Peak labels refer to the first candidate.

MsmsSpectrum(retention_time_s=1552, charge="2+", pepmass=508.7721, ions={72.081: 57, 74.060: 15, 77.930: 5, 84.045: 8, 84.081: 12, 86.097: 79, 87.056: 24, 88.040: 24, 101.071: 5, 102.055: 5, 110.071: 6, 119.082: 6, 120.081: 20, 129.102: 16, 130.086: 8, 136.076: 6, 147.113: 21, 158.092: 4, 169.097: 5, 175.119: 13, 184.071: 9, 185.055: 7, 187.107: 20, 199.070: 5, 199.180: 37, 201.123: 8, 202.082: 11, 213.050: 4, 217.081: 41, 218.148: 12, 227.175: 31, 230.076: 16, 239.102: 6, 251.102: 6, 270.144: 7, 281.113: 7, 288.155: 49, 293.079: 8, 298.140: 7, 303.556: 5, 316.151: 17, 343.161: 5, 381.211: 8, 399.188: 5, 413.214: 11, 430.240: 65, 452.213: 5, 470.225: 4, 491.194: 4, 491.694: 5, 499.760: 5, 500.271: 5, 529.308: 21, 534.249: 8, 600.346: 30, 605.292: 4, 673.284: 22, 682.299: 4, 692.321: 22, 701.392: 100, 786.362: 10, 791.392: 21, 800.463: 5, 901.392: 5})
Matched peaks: 701.392 y7; 430.240 y4; 72.081 imm V; 288.155 a3; 217.081 b2; 600.346 y6; 88.040 imm D; 529.308 y5; 316.151 b3; 74.060 a1; 175.119 y1; 413.214 y4-NH3; 201.123 internal VT; 298.140 b3-H2O; 169.097 internal PA; 399.188 b4-H2O; 199.070 b2-H2O; 800.463 y8; 158.092 y1-NH3; 470.225 b5-H2O
Candidate sequences:
1. TDVTAVPASR 0.99
Elemental formula: C42H73N13O16 | Calculated mass: 1015.5298 Da | Error: -0.2 ppm | Share of listed intensity explained: 47% | Backbone bonds with an ion: 6 of 9 | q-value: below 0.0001 | Protein: Isovaleryl-CoA dehydrogenase, mitochondrial (IVD, Q3SZI8) | Protein positions: 214-223 | Organism: Bos taurus | Measured neutral mass: 1015.530 Da | Stretches of unproven order: T1-D2, P7-S9

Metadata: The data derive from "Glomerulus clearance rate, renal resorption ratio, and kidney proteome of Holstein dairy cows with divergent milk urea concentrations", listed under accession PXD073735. The sample analysed here came from Bos taurus. Sample details: strain: German Holstein; material: kidney cortex and medulla; medium: total mixed ration, 15% crude protein. Cleaved with trypsin. The peptides were measured on Q Exactive HF.